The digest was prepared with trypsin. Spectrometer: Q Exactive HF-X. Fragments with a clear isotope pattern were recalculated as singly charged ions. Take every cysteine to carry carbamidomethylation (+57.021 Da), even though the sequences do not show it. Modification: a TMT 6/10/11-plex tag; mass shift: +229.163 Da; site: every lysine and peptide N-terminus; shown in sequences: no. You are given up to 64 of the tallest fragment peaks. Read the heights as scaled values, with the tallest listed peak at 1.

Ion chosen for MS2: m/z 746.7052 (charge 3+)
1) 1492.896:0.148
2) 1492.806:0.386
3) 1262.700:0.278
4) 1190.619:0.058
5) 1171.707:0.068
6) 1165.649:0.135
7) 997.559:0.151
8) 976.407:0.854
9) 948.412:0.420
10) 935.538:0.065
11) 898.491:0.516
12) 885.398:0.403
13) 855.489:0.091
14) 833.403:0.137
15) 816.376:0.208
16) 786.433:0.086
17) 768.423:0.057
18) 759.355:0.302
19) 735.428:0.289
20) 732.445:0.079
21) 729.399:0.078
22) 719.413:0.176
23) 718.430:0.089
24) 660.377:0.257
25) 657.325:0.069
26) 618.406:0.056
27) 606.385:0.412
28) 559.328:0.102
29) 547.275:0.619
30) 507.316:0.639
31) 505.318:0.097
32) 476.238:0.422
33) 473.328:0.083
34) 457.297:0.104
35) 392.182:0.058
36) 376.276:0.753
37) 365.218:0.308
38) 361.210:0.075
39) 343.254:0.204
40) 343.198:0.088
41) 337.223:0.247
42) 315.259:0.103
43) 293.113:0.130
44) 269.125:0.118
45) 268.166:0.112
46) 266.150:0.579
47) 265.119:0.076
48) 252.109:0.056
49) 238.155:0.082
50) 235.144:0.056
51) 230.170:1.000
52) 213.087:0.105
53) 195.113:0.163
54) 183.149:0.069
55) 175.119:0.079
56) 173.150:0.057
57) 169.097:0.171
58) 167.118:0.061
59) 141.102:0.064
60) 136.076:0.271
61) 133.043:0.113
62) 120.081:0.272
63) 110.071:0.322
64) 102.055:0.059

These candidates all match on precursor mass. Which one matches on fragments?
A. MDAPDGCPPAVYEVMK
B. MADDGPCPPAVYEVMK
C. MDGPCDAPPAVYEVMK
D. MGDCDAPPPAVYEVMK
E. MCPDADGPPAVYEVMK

(A)
How many b and y ions does each candidate match? 14 for A, 12 for B, 11 for C, 10 for D and 11 for E.

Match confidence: 99%
Annotation:
230.170: intact tag
976.407: b7
376.276: y1
507.316: y2
547.275: b3
266.150: int(PPA)
898.491: y5
476.238: b2
948.412: a7
606.385: y3
365.218: int(PPAV)
759.355: b5
735.428: y4
1262.700: y9
136.076: imm(Y)
816.376: b6
169.097: int(AP)
195.113: int(PP)
997.559: y6
1165.649: y8
293.113: int(YE)
133.043: imm(C(cam))
268.166: int(PAV)
213.087: int(PD)
265.119: int(YE-28)
361.210: b1
657.325: int(PPAVYE)
141.102: int(AP-28)
167.118: int(PP-28)
102.055: imm(E)
392.182: int(VYE)